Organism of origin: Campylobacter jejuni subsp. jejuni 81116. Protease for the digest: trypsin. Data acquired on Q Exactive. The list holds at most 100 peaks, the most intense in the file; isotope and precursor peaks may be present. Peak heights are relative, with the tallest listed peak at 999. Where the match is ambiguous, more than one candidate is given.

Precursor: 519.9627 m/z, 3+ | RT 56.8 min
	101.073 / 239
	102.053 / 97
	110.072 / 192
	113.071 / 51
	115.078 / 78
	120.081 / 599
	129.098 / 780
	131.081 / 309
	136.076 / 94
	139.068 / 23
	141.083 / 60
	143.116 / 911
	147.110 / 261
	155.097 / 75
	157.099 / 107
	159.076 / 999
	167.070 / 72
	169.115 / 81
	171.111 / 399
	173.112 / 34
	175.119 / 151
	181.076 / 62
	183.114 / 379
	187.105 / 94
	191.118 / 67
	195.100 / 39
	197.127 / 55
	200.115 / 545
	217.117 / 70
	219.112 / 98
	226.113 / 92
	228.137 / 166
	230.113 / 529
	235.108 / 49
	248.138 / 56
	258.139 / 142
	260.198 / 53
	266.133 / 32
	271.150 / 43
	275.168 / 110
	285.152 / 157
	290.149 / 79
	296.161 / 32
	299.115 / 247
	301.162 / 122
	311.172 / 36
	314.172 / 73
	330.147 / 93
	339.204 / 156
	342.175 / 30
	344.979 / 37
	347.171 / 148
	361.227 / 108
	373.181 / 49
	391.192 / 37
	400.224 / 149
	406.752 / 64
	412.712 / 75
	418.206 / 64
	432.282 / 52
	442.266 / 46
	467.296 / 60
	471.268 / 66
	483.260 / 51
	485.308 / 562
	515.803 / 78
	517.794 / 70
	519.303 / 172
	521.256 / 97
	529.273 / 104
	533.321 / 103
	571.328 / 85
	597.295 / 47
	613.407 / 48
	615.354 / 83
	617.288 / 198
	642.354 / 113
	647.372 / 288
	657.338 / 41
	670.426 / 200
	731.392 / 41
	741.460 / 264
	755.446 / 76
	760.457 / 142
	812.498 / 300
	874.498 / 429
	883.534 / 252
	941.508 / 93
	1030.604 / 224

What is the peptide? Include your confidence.
TGAVAQFAAAGKPIQK
Chance of being right: 0.99

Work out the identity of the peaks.
120.081 immonium F
131.081 a2
147.110 y1
159.076 b2
230.113 b3
275.168 y2
290.149 internal FAA
311.172 b4-H2O
339.204 internal PIQ
347.171 internal AQF
400.224 b5
406.752 y8 2+
418.206 internal AQFA
442.266 y9 2+
467.296 y4-H2O
485.308 y4
515.803 y10 2+
571.328 y11-NH3 2+
613.407 y5
615.354 y12 2+
642.354 b14 2+
657.338 b7-H2O
670.426 y6
741.460 y7
812.498 y8
883.534 y9
1030.604 y10

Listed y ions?
y1, y2, y4, y5, y6, y7, y8, y9, y10 and y12.